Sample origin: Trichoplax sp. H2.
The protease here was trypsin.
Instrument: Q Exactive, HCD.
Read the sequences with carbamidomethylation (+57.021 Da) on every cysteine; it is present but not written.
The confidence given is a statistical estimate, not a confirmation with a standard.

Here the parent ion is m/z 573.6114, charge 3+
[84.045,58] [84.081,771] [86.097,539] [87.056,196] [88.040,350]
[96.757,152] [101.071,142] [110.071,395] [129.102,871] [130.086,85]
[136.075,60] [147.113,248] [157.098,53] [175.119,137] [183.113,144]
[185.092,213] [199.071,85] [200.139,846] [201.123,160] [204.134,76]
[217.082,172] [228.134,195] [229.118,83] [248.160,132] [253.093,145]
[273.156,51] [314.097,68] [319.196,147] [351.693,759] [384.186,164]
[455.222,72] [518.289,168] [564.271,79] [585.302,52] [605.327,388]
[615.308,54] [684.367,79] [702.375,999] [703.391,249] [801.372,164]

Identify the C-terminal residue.
Lysine (K)

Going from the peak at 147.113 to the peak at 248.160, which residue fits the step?
Gap 101.047: threonine (T), residue mass 101.048.

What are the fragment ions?
147.113 -> y_1+ +K, 248.160 -> y_2+ +T, 319.196 -> y_3+ +A, 518.289 -> y_5+ +AQ, 605.327 -> y_6+ +S, 702.375 -> y_7+ +P, 351.693 -> y_7++, 228.134 -> b_2+ +NL, 585.302 -> b_5+ +KDN, 801.372 -> b_7+ +TD, 129.102 -> y_1-H2O+, 130.086 -> y_1-NH3+, 684.367 -> y_7-H2O+, 87.056 -> a_1+, 200.139 -> a_2+, 157.098 -> internal PS-CO, 185.092 -> internal PS, 199.071 -> internal TD-H2O, 217.082 -> internal TD, 384.186 -> internal PSAQ, 455.222 -> internal PSAQA, 84.045 -> immonium Q-NH3, 84.081 -> immonium K-NH3, 86.097 -> immonium L/I, 88.040 -> immonium D, 101.071 -> immonium Q

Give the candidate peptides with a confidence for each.
NLKDNTDTDPSAQATK, 0.99

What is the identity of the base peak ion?
The peak at m/z 702.375 is y_7+: the last 7 residues (PSAQATK), charge 1+.